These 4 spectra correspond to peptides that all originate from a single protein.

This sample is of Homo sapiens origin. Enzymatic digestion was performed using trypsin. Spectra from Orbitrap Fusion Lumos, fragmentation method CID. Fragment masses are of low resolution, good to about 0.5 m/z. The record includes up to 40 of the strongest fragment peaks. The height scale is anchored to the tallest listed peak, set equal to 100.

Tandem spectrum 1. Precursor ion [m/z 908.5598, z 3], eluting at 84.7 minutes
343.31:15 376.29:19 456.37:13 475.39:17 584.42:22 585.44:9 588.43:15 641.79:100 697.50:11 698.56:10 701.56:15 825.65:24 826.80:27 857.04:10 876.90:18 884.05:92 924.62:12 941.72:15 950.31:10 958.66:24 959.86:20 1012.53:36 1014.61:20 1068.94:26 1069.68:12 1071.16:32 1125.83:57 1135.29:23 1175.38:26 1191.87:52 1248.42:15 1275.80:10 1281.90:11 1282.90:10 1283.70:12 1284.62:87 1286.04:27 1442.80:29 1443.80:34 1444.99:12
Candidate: [TMT6plex]-ILQLQVK[TMT6plex]PSANDQELLVK[TMT6plex]
P(correct): 99%
Peak labels:
376.29	y1 +K[TMT6plex]
475.39	y2 +V
588.43	y3 +L
701.56	y4 +L
958.66	y6 +QE
1442.80	y11
950.31	y13(2+) +VK[TMT6plex]
343.31	b1 +[TMT6plex]-I
456.37	b2 +L
584.42	b3 +Q
697.50	b4 +L
825.65	b5 +Q
924.62	b6 +V
1281.90	b7 +K[TMT6plex]
641.79	b7(2+)
1012.53	b14(2+)
1068.94	b15(2+) +L
585.44	b3 13C
1282.90	b7 13C

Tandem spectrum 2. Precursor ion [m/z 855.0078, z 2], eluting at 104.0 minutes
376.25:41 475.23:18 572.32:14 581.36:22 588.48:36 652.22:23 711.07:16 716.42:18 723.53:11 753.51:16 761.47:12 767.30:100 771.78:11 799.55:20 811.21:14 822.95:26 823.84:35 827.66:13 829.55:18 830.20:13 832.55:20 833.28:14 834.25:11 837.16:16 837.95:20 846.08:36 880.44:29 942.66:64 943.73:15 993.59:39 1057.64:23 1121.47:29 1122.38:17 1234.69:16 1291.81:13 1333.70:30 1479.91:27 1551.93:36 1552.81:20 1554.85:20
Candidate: [TMT6plex]-GMYADLLQLVK[TMT6plex]
P(correct): 99%
Peak labels:
376.25	y1 +K[TMT6plex]
475.23	y2 +V
588.48	y3 +L
716.42	y4 +Q
829.55	y5 +L
942.66	y6 +L
1057.64	y7 +D
1291.81	y9 +YA
581.36	b3 +[TMT6plex]-GMY
652.22	b4 +A
767.30	b5 +D
880.44	b6 +L
993.59	b7 +L
1121.47	b8 +Q
1234.69	b9 +L
1333.70	b10 +V
846.08	precursor-H2O(2+)
943.73	y6 13C
1122.38	b8 13C

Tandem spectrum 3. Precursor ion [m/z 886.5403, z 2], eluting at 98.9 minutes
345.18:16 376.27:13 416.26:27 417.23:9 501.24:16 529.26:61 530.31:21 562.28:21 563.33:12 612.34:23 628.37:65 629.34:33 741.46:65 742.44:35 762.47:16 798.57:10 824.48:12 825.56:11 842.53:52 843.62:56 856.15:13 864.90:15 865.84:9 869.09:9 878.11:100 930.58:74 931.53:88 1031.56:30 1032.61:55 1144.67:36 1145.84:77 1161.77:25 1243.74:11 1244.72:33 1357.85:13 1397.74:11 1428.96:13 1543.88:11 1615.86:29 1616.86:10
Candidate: [TMT6plex]-DALVLTPASLWK[TMT6plex]
P(correct): 99%
Peak labels:
376.27	y1 +K[TMT6plex]
562.28	y2 +W
762.47	y4 +SL
930.58	y6 +PA
1031.56	y7 +T
1144.67	y8 +L
1243.74	y9 +V
345.18	b1 +[TMT6plex]-D
416.26	b2 +A
529.26	b3 +L
628.37	b4 +V
741.46	b5 +L
842.53	b6 +T
824.48	b6-H2O
501.24	a3
417.23	b2 13C
530.31	b3 13C
629.34	b4 13C
742.44	b5 13C

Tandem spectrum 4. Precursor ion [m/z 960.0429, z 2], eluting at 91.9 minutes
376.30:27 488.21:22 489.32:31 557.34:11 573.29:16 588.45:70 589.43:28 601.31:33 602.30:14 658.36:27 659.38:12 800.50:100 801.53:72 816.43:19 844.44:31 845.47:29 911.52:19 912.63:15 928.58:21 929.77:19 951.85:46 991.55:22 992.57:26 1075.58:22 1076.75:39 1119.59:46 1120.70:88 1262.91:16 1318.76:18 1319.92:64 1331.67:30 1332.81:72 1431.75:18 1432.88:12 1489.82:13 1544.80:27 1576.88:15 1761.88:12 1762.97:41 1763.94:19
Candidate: [TMT6plex]-NSGIGWFQPDVLK[TMT6plex]
P(correct): 99%
Peak labels:
376.30	y1 +K[TMT6plex]
489.32	y2 +L
588.45	y3 +V
800.50	y5 +PD
928.58	y6 +Q
1075.58	y7 +F
1318.76	y9 +GW
1431.75	y10 +I
488.21	b3 +[TMT6plex]-NSG
601.31	b4 +I
658.36	b5 +G
844.44	b6 +W
991.55	b7 +F
1119.59	b8 +Q
1331.67	b10 +PD
911.52	y6-NH3
573.29	a4
816.43	a6
951.85	precursor-NH3(2+)
589.43	y3 13C
602.30	b4 13C
659.38	b5 13C
1432.88	y10 13C

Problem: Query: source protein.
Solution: BPI fold-containing family B member 1 (BPIFB1, Q8TDL5).

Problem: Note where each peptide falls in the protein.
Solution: ILQLQVKPSANDQELLVK (94-111), GMYADLLQLVK (210-220), NSGIGWFQPDVLK (411-423), DALVLTPASLWK (466-477).

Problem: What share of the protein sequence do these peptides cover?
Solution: Of the 484 residues in the protein, the peptides cover 54, or 11%.